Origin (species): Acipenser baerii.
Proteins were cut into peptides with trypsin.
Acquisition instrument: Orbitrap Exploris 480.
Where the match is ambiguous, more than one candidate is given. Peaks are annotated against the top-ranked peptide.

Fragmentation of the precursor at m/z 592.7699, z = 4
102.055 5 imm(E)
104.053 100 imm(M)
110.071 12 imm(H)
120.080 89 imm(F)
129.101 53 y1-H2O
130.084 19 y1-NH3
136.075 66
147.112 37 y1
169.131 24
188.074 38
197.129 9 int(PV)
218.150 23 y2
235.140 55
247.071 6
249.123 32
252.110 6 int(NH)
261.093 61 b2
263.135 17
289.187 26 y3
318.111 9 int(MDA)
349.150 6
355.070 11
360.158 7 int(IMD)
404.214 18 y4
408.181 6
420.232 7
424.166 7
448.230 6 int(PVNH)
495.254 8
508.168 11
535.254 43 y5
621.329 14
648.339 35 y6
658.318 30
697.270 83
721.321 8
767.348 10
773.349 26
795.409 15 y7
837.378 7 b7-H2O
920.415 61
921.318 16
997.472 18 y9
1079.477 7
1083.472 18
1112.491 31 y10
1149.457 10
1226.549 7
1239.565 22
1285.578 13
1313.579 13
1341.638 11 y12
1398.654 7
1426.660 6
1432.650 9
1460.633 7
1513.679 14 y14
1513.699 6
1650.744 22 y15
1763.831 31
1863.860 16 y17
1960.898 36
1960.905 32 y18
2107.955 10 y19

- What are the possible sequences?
  MEFPVNHGDTKDDSFIMDAAK - 0.99
Probably mixed in: VYFDYGQYK, 2+, precursor 591.78. Ions: y4 495.254, y5 658.318, y6 773.349, y7 920.415, y8 1083.472